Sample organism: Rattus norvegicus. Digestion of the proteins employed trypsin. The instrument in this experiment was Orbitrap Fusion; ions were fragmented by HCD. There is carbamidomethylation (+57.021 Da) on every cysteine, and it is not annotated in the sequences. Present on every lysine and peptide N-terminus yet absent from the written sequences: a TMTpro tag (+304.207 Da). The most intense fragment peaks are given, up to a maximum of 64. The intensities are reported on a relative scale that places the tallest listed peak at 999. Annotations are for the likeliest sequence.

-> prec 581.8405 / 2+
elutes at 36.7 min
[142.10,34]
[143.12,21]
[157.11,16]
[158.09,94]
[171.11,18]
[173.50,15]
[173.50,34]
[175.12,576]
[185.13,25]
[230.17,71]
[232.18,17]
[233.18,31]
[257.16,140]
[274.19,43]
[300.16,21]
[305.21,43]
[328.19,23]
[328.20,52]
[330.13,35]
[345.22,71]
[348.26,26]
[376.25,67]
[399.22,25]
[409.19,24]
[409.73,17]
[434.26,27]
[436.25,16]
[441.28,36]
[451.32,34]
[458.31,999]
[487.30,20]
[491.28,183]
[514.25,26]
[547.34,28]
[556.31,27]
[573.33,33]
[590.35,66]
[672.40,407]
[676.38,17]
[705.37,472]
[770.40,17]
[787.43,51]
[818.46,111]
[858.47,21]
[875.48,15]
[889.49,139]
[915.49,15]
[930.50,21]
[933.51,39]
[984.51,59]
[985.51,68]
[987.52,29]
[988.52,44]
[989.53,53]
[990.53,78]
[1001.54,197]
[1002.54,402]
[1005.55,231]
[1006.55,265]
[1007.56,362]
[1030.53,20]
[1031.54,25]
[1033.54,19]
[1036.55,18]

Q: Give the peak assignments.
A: 143.12 = int. AV-CO; 157.11 = y1-H2O; 158.09 = y1-NH3; 171.11 = int. AV; 175.12 = y1; 185.13 = int. LA; 257.16 = y2-NH3; 274.19 = y2; 300.16 = int. DLA; 305.21 = intact tag; 328.19 = int. VDL; 328.20 = y3-NH3; 330.13 = int. DVD; 345.22 = y3; 348.26 = a1; 376.25 = b1; 399.22 = int. VDLA; 441.28 = y4-NH3; 458.31 = y4; 491.28 = b2; 556.31 = y5-NH3; 573.33 = y5; 590.35 = b3; 672.40 = y6; 705.37 = b4; 770.40 = y7-NH3; 787.43 = y7; 818.46 = b5; 889.49 = b6

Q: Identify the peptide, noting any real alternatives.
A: {"ADVDLAVR": "99%"}